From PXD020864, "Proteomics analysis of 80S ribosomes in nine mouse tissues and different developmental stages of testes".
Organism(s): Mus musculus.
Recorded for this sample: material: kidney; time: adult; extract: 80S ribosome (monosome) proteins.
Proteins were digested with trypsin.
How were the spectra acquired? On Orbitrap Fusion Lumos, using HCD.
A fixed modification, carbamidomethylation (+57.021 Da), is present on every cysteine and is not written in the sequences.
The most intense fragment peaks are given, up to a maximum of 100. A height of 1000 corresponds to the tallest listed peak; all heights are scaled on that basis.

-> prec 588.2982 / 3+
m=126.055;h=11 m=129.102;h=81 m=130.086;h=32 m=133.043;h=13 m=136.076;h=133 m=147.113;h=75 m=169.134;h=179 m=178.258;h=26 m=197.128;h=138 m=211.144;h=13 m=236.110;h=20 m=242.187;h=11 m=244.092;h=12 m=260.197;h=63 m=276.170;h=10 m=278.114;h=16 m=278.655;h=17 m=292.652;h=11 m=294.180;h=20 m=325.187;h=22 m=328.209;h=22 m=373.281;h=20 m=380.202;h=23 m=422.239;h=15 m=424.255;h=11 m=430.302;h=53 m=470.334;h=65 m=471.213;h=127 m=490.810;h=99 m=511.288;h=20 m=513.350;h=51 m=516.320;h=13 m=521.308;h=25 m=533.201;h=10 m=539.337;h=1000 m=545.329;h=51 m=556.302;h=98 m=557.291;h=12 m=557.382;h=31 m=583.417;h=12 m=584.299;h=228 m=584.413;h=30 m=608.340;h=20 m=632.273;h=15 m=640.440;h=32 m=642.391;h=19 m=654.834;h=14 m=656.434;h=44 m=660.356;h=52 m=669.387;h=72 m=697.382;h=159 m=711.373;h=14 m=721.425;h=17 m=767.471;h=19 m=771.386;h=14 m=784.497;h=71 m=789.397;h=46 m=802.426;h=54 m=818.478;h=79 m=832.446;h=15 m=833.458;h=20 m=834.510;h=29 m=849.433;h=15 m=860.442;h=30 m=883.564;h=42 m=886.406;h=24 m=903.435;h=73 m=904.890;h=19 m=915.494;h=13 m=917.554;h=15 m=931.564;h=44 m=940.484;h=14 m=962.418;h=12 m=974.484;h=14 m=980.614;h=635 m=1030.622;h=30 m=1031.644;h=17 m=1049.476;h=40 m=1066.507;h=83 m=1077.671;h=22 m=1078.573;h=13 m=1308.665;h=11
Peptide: RGPCIIYNEDN(deam)GIIK
Estimated probability: 99%
Formula: C76H123N21O25S
Calculated monoisotopic mass: 1761.8720 Da
Precursor error: +0.5 ppm
Matched intensity: 33%
Neutral mass: 1761.873 Da
Order not fixed by the main ion series: R1-C4
Peaks accounted for:
129.102 y1-H2O
130.086 y1-NH3
133.043 imm C(cam)
136.076 imm Y
147.113 y1
236.110 b4++
242.187 y2-H2O
260.197 y2
292.652 b5++
373.281 y3
430.302 y4
471.213 b4
545.329 y5
556.302 a5
584.299 b5
660.356 y6
669.387 a6
697.382 b6
771.386 y7-H2O
789.397 y7
832.446 a7
860.442 b7
903.435 y8
974.484 b8
1049.476 y9-NH3
1066.507 y9